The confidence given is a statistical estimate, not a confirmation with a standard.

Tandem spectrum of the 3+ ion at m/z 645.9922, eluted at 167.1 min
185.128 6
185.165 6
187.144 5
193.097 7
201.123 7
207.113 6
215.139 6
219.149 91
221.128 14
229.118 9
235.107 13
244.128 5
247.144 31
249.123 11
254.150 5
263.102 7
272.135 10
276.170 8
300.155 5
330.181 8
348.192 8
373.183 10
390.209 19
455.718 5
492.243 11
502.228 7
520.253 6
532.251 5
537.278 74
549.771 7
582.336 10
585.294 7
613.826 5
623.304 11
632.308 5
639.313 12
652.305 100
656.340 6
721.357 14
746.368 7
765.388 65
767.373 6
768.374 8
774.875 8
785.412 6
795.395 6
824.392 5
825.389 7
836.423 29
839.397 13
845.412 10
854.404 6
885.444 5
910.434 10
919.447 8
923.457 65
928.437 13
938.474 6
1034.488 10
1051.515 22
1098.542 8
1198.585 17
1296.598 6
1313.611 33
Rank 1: VFTFKDFQSALDFTNR, probability 99%
Calculated monoisotopic mass: 1934.9527 Da
Mass error: +1.1 ppm
From protein: Putative pterin-4-alpha-carbinolamine dehydratase (CT0342, Q8KFI4)
Taxon: Chlorobaculum tepidum
Identified fragments: y5 652.305, a2 219.149, y4 537.278, y8 923.457, y6 765.388, y11 1313.611, b2 247.144, y7 836.423, y9 1051.515, y3 390.209, y10 1198.585, y12^2+ 721.357, internal FT-CO 221.128, internal DF-CO 235.107, internal TFKD 492.243, internal FT 249.123, y14^2+ 845.412, y15-NH3^2+ 910.434, y9-NH3 1034.488, y3-NH3 373.183, y2-NH3 272.135, internal LD 229.118, internal FK 276.170, b3-H2O 330.181, b3 348.192, internal LD-CO 201.123, internal DF 263.102, y4-NH3 520.253, internal AL 185.128, b7 885.444, internal ALD 300.155, internal KD 244.128

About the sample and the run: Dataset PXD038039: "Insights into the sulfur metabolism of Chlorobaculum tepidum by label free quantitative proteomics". The sample was sourced from Chlorobaculum tepidum TLS. Recorded for this sample: material: whole cell lysate; time: 40 hours post incubation. Digestion: trypsin. How were the ions fragmented? By HCD.